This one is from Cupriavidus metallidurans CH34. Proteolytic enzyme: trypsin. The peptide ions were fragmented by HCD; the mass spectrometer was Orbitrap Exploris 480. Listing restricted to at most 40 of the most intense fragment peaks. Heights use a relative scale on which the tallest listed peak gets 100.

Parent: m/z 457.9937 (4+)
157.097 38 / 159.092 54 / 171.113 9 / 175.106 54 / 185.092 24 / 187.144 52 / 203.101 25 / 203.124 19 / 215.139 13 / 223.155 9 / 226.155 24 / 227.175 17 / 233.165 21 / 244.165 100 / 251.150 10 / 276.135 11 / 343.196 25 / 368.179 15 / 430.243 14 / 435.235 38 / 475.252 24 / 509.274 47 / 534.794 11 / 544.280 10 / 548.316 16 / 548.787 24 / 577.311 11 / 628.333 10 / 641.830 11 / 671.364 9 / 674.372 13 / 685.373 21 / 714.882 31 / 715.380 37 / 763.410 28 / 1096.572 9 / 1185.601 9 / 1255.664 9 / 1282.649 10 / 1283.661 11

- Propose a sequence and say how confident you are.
  - TTTPSVRPHFQFWPK [0.99]

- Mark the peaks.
  - W immonium, 159.092
- a(2), 175.106
- b(2)-H2O, 185.092
- b(2), 203.101
- y(2)-H2O, 226.155
- y(2), 244.165
- int FQ, 276.135
- y(3), 430.243
- y(12)^3, 509.274
- y(4), 577.311
- y(10)^2, 671.364
- int PSVRPH, 674.372
- y(11)^2, 714.882
- y(11)^2+i, 715.380
- y(12)^2, 763.410

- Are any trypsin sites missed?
  Count: 0.